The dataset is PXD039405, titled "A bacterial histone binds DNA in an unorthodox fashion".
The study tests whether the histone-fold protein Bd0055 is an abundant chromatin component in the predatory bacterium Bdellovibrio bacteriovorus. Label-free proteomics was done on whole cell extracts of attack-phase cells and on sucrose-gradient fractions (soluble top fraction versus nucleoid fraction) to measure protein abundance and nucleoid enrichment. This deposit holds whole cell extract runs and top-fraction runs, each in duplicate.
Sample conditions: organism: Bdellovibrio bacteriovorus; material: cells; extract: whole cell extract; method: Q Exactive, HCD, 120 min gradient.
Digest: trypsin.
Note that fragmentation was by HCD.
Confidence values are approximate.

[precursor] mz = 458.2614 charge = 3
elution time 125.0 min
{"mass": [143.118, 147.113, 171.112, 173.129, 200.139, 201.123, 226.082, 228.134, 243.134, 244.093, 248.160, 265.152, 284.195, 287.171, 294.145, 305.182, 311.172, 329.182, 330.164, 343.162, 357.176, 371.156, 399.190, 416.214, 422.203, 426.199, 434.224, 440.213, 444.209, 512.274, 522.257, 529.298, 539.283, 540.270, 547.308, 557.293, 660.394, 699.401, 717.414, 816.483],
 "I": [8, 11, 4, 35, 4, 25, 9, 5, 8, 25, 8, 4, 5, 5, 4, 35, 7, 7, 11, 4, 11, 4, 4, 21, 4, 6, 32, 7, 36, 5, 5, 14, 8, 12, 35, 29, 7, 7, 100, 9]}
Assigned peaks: int GL-CO at 143.118; y1 at 147.113; int GL at 171.112; a2 at 173.129; int NI-CO at 200.139; b2 at 201.123; int EN-H2O at 226.082; int NI at 228.134; int IE at 243.134; int EN at 244.093; y2 at 248.160; y5-H2O²⁺ at 265.152; int GLI at 284.195; y3-H2O at 287.171; y3 at 305.182; b3 at 330.164; int VEN at 343.162; int ENI at 357.176; y4-H2O at 416.214; b4-H2O at 426.199; y4 at 434.224; b4 at 444.209; y5-H2O at 529.298; b5-H2O at 539.283; b5-NH3 at 540.270; y5 at 547.308; b5 at 557.293; y6 at 660.394; y7-H2O at 699.401; y7 at 717.414; y8 at 816.483
What it could be:
1. TVENIVGLIEGTK	99%
Mods: none; Molecular formula: C60H105N15O21; Calculated monoisotopic mass: 1371.7609 Da; Explained intensity: 92%; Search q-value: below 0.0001; From protein: Peptidyl-prolyl cis-trans isomerase (B9G79_17425, A0A1Z3NCP2); Location: 67-79; Order not shown by the fragments: T1-V2